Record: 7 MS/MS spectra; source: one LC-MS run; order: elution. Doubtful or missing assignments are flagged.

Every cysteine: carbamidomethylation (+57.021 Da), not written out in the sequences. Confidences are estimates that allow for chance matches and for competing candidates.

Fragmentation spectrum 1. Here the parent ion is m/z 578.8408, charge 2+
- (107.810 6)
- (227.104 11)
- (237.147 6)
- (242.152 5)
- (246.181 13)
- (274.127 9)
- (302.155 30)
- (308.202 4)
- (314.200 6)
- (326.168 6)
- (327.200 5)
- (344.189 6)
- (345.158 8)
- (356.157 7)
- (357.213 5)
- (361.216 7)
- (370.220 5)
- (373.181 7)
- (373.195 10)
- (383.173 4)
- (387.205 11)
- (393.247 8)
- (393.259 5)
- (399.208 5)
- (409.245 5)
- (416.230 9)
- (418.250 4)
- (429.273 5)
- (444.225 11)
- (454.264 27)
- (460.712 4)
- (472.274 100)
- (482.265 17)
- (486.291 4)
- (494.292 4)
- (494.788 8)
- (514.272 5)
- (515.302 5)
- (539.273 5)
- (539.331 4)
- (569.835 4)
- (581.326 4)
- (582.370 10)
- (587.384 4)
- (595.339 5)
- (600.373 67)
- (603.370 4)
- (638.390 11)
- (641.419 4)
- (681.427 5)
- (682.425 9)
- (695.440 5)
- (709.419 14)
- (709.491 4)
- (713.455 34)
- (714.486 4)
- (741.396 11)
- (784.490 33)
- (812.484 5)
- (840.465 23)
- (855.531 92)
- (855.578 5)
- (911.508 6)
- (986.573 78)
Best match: AVMAAIKPEVK
Estimated confidence: firm
PTMs: none; Precursor mass error: -1.3 ppm; Backbone bonds with an ion: 7 of 10
Fragment ions: {"y4": 472.27, "y8": 855.53, "y9": 986.57, "y5": 600.37, "y6": 713.46, "y7": 784.49, "b3": 302.16, "y4-H2O": 454.26, "y2": 246.18, "internal-PE": 227.10, "internal-MAAI": 387.21, "b5": 444.23, "b4": 373.20, "y5-H2O": 582.37, "a5": 416.23, "b9": 911.51, "y6-H2O": 695.44, "y3-H2O": 357.21, "precursor-H2O²⁺": 569.84}

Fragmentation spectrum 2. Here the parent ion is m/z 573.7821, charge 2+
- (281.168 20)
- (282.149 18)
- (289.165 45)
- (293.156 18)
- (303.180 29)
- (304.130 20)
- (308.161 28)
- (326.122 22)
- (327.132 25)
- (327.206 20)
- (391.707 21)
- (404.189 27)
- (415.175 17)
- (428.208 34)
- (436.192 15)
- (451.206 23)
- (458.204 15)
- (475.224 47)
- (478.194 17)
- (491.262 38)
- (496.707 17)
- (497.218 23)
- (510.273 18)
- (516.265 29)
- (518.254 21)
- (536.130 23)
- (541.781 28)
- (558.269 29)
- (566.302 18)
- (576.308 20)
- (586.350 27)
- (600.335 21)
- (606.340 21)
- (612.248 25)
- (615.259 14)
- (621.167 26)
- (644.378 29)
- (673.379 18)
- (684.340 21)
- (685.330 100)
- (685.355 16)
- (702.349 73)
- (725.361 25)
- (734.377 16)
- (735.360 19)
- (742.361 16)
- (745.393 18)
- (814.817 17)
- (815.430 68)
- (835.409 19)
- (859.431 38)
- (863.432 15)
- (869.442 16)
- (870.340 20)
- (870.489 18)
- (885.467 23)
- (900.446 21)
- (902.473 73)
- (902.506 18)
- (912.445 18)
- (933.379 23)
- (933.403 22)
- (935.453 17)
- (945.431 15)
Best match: (ac)-MASLQVADGGR
Estimated confidence: firm
PTMs: acetylation on the N-terminus; Precursor mass error: -0.2 ppm; Backbone bonds with an ion: 6 of 10
Fragment ions: {"y7-NH3": 685.33, "y7": 702.35, "y9": 902.47, "y8": 815.43, "y5": 475.22, "y3": 289.17, "y4": 404.19, "b7-H2O": 725.36, "y7-H2O": 684.34, "a3": 304.13, "y5-NH3": 458.20}

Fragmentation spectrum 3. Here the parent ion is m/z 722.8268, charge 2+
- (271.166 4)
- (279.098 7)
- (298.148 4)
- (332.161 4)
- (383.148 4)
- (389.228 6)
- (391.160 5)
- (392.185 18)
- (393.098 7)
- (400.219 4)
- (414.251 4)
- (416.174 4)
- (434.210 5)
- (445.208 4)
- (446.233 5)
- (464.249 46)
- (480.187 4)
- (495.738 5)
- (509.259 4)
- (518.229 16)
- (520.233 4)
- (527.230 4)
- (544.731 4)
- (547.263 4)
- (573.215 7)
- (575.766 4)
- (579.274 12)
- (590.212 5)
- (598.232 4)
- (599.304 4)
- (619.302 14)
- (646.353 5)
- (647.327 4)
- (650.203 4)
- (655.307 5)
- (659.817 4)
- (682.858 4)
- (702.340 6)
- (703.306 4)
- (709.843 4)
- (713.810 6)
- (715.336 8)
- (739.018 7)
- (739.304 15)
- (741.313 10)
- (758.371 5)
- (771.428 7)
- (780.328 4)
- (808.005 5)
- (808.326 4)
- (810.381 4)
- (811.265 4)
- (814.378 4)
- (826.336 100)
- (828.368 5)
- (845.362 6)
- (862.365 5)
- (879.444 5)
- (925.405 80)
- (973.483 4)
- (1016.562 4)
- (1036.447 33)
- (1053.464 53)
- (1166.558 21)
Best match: DYIQVSCDPGYK
Estimated confidence: firm
PTMs: only the fixed ones; Precursor mass error: +3.5 ppm; Backbone bonds with an ion: 7 of 11
Fragment ions: {"y7": 826.34, "y8": 925.41, "y9": 1053.46, "y4": 464.25, "y9-NH3": 1036.45, "y10": 1166.56, "b3": 392.19, "y9-H2O²⁺": 518.23, "y6": 739.30, "b5": 619.30, "y5": 579.27, "b2": 279.10, "precursor-H2O²⁺": 713.81, "y9²⁺": 527.23, "b4": 520.23, "y7-H2O": 808.33}

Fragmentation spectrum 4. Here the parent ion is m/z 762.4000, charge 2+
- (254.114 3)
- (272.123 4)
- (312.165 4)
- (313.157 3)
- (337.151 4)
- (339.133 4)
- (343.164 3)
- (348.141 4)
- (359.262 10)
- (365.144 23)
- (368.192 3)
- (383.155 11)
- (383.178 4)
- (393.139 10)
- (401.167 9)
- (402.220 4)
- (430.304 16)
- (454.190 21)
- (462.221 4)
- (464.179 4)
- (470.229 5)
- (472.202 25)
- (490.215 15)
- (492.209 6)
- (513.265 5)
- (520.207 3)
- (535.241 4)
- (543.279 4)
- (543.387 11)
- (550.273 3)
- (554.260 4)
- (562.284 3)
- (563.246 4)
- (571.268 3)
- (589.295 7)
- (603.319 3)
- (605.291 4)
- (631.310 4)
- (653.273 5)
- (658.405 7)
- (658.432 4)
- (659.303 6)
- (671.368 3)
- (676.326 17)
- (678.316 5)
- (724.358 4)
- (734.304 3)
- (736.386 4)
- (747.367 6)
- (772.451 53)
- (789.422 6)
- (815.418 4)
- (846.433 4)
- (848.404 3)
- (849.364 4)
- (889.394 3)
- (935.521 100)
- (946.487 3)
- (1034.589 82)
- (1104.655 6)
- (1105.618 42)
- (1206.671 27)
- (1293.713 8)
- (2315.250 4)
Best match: ETSTAVYNDIAVLK
Estimated confidence: firm
PTMs: none; Precursor mass error: -1.6 ppm; Backbone bonds with an ion: 10 of 13
Fragment ions: {"y8": 935.52, "y9": 1034.59, "y7": 772.45, "y10": 1105.62, "y11": 1206.67, "b5-H2O": 472.20, "y4": 430.30, "b5": 490.22, "y5": 543.39, "y3": 359.26, "internal-YND": 393.14, "b4-H2O": 401.17, "y12": 1293.71, "y6": 658.41, "internal-VYND": 492.21, "a5": 462.22, "b8-NH3": 849.36, "b6-H2O": 571.27, "internal-NDI": 343.16}

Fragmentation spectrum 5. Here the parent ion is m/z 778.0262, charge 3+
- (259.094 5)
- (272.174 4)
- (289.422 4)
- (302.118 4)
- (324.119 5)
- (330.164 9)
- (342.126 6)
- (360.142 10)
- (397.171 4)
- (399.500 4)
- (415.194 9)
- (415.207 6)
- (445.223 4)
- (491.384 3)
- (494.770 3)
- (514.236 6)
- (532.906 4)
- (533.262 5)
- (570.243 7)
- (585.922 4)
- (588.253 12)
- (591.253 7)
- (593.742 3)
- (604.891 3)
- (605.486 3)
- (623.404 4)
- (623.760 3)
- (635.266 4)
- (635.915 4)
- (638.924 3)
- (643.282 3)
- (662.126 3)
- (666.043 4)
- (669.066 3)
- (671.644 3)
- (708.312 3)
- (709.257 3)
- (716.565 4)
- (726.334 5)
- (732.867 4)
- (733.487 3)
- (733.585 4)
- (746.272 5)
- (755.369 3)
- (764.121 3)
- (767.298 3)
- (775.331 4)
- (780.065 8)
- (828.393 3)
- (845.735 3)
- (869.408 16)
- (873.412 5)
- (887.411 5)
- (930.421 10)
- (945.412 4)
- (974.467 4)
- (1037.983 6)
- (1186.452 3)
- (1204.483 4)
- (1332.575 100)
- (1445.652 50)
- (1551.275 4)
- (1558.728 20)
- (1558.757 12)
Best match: EETLDWILPSDYDHAEAEAK
Estimated confidence: good
PTMs: none; Precursor mass error: +1.1 ppm; Backbone bonds with an ion: 8 of 19
Fragment ions: {"y12": 1332.58, "y13": 1445.65, "y14": 1558.73, "b7-H2O": 869.41, "b5": 588.25, "b3": 360.14, "y16²⁺": 930.42, "y3-NH3": 330.16, "b5-H2O": 570.24, "b3-H2O": 342.13, "b7": 887.41, "b2": 259.09, "y7": 755.37}

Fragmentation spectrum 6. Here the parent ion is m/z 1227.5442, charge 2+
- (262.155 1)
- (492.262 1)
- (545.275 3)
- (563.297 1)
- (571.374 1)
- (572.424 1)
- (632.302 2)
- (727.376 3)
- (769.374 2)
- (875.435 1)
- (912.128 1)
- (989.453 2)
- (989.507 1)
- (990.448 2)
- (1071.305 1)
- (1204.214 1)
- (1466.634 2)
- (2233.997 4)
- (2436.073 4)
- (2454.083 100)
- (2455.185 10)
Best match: GYPVQSIEDPFDQDDWAAWSK
Estimated confidence: tentative
Fragment ions: {"precursor": 2454.08, "y19": 2234.00, "b7-H2O": 727.38, "b5": 545.28, "b9 isotope": 990.45, "b9": 989.45, "b6": 632.30}

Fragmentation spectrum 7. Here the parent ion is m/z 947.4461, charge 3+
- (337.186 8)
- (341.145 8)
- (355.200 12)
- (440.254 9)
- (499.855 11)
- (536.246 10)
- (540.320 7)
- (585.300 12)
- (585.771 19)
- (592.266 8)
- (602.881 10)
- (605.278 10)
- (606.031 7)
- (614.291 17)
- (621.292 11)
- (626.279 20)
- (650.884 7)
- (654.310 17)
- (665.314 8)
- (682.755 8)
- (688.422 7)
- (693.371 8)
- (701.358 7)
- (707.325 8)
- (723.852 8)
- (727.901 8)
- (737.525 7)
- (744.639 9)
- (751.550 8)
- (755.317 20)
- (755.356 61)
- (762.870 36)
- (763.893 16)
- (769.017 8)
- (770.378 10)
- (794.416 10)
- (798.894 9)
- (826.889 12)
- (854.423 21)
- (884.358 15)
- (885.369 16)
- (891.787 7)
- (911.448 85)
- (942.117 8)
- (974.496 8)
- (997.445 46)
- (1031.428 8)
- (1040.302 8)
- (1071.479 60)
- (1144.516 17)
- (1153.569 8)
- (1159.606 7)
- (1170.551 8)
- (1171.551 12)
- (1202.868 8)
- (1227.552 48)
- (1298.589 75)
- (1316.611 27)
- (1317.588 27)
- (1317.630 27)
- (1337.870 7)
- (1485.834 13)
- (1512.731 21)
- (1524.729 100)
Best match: GPDQDIEEIFTAPVSAVCGVTFDTSGK
Estimated confidence: firm
PTMs: only the fixed ones; Precursor mass error: -2.0 ppm; Backbone bonds with an ion: 14 of 26
Fragment ions: {"y15": 1524.73, "y9": 911.45, "b12-H2O": 1298.59, "y7": 755.36, "y10": 1071.48, "b11-H2O": 1227.55, "b9": 997.45, "y15²⁺": 762.87, "b12": 1316.61, "y8": 854.42, "b14": 1512.73, "b7": 755.32, "b6": 626.28, "y11²⁺": 585.77, "y6": 654.31, "b10": 1144.52, "b8 isotope": 885.37, "b8": 884.36, "y11 isotope": 1171.55, "internal-APVS": 355.20, "y12²⁺": 621.29, "y10²⁺": 536.25, "y11": 1170.55, "internal-PDQ": 341.15}

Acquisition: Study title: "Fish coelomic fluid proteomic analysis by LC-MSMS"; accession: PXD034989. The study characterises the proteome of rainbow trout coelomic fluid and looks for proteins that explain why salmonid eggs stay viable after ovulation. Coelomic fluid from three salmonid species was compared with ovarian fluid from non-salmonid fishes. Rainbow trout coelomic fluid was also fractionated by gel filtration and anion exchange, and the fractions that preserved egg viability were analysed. Enzyme used for proteolysis: trypsin. Run on timsTOF Pro.